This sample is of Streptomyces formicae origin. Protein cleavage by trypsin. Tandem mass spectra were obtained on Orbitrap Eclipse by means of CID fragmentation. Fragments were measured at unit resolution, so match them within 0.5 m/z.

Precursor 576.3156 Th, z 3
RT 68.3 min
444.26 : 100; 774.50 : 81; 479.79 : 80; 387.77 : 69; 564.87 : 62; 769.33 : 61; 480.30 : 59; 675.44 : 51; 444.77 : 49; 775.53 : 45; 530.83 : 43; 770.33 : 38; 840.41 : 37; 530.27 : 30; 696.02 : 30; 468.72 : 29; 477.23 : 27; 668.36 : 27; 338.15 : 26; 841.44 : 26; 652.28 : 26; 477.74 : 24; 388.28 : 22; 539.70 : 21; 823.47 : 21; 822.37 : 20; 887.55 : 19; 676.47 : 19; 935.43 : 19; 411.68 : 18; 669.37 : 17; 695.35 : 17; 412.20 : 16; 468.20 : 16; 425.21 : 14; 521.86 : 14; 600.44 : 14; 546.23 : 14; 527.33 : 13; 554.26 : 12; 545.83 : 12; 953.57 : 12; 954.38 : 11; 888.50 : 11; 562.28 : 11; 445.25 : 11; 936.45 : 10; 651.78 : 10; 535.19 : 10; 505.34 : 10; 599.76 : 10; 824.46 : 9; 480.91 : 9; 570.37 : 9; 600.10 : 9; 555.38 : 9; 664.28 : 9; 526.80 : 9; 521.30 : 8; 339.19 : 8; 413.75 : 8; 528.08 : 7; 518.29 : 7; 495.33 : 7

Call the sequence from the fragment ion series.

The precursor is at m/z 576.3156, its charge is 3+, and its neutral mass is 1725.925 Da.

Starting from water plus a proton (19.018), the y series reads from the C-terminus:
y2 338.15: +319.13 = tentatively R + Y, order unknown
y3 425.21: +87.06 = S
y4 554.26: +129.05 = E
y5 668.36: +114.10 = N
y6 769.33: +100.97 = T
y7 840.41: +71.08 = A
y8 953.57: +113.16 = L/I
The last y ion falls 773.36 short of MH+, which corresponds to residues left unassigned

The b ladder begins at 1.007 (a proton) and is read from the N-terminus:
b 562.28: +561.27 = tentatively A + W, or C(+57.02) + P, or E + Q, or R + T, after taking off the terminal +304.21, order unknown
b 675.44: +113.16 = L/I
b 774.50: +99.06 = V
b 887.55: +113.05 = L/I

Reading, N- to C-terminus: <gap 561.27>LVLATNES<gap 319.13> (unresolved stretches are given as masses). L stands for leucine or isoleucine, which have the same mass.

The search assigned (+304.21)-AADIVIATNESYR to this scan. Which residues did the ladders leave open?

(+304.21)-AAD accounts for the 561.27 gap (calc. 561.308).
YR accounts for the 319.13 gap (calc. 319.164).
Total: 1725.922 Da calculated, 1725.925 Da from the precursor.

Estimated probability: 99%
Explained peaks:
m/z 338.15: y2
m/z 425.21: y3
m/z 554.26: y4
m/z 668.36: y5
m/z 769.33: y6
m/z 840.41: y7
m/z 953.57: y8
m/z 477.23: y8(2+)
m/z 526.80: y9(2+)
m/z 562.28: b3
m/z 675.44: b4
m/z 774.50: b5
m/z 887.55: b6
m/z 444.26: b6(2+)
m/z 479.79: b7(2+)
m/z 530.27: b8(2+)
m/z 695.35: b11(2+)
m/z 570.37: parent-H2O(3+)
m/z 770.33: y6 iso1
m/z 775.53: b5 iso1
m/z 841.44: y7 iso1
m/z 888.50: b6 iso1